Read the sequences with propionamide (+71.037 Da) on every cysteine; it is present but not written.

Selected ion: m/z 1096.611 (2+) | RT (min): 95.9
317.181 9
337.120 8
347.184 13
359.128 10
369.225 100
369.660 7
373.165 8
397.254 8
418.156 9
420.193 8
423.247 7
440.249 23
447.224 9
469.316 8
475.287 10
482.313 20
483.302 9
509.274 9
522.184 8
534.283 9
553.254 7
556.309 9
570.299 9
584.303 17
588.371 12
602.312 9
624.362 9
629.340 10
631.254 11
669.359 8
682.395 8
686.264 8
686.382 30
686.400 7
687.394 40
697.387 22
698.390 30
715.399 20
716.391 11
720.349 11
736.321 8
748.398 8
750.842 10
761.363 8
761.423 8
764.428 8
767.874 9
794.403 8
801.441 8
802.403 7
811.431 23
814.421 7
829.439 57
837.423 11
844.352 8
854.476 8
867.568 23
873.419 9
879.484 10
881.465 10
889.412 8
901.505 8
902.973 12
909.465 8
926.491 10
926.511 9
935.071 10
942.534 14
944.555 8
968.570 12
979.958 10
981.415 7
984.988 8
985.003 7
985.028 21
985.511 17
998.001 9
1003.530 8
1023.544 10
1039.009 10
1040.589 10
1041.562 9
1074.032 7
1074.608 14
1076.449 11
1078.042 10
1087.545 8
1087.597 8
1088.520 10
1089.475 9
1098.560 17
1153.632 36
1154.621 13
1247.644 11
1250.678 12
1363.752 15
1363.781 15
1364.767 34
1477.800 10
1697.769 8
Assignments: y3+ at 369.225, b5-H2O+ at 440.249, y4+ at 482.313, b7-H2O+ at 584.303, b7+ at 602.312, y12++ at 682.395, b8-H2O+ at 697.387, b8+ at 715.399, a9+ at 801.441, b9-H2O+ at 811.431, b9+ at 829.439, b10-NH3+ at 909.465, b10+ at 926.491, y8+ at 942.534, parent-H2O++ at 1087.597, y10+ at 1153.632, b13+ at 1250.678, y12+ at 1363.781, y13+ at 1477.800
Ranking:
  SGLSISGLNPLPNPSYLLPPR: 0.90
Calculated mass: 2191.2001 Da
Matched intensity: 32%
Bond coverage: 8 of 20
Species: Homo sapiens
Measured neutral mass: 2191.207 Da
Termini: one end was not made by the enzyme
Residues whose order the peaks leave open: S1-G7, P12-N13, P14-L17, P19-R21

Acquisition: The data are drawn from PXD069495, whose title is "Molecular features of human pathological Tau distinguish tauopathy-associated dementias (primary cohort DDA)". The analysed material came from Homo sapiens. Conditions of this sample: material: cerebral cortex; clinical group: chronic traumatic encephalopathy; extract: sarkosyl-insoluble fraction. Enzymatic digestion was performed using trypsin. For these measurements the instrument was timsTOF Pro.